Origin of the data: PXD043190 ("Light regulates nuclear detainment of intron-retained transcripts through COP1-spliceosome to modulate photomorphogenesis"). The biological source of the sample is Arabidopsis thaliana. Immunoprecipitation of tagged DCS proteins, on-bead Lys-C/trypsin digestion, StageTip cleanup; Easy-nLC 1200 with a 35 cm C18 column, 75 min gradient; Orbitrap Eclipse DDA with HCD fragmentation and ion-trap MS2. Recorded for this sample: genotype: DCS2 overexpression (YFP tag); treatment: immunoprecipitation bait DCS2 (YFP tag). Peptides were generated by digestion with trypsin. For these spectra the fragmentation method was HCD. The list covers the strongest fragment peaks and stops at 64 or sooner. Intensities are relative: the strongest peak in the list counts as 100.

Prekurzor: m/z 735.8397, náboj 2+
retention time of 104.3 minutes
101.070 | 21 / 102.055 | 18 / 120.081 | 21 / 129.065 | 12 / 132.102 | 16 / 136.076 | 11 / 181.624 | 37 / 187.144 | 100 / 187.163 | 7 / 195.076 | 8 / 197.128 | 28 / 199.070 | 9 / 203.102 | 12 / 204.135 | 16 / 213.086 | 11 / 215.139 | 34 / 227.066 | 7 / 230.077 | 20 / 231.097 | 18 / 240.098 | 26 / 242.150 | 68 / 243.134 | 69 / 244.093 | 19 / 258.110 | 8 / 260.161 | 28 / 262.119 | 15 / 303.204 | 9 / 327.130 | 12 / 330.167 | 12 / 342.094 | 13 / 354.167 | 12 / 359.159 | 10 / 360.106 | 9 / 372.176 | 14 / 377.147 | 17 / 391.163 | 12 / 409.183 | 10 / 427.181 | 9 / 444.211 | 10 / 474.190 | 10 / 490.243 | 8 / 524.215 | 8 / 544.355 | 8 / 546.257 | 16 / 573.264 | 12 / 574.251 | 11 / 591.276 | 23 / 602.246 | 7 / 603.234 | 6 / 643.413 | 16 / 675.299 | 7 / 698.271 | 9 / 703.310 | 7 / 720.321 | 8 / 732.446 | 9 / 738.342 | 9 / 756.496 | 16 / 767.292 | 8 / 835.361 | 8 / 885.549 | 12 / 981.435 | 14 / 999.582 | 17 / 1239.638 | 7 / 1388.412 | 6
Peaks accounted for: 101.070: immonium Q, 102.055: immonium E, 120.081: immonium F, 132.102: y1, 187.144: a2, 197.128: b2-H2O, 203.102: internal ET-CO, 213.086: internal ET-H2O, 215.139: b2, 230.077: internal DN, 231.097: internal ET, 240.098: internal EQ-H2O, 242.150: y2-H2O, 243.134: y2-NH3, 244.093: internal NE, 258.110: internal EQ, 260.161: y2, 262.119: internal NF, 330.167: b3, 359.159: internal TEQ, 372.176: y3-NH3, 377.147: internal DNF, 391.163: internal FNE, 427.181: b4-NH3, 444.211: b4, 490.243: y4, 524.215: internal DNFF, 573.264: b5-H2O, 574.251: b5-NH3, 591.276: b5, 720.321: b6-H2O, 738.342: b6, 835.361: b7-NH3, 981.435: b8
Shortlist:
1. TIDNFFNETEQL | 99%
PTMs: none
Molecular formula: C65H95N15O24
Mass error: -1.8 ppm
Intensity explained: 68%
Measured neutral mass: 1469.665 Da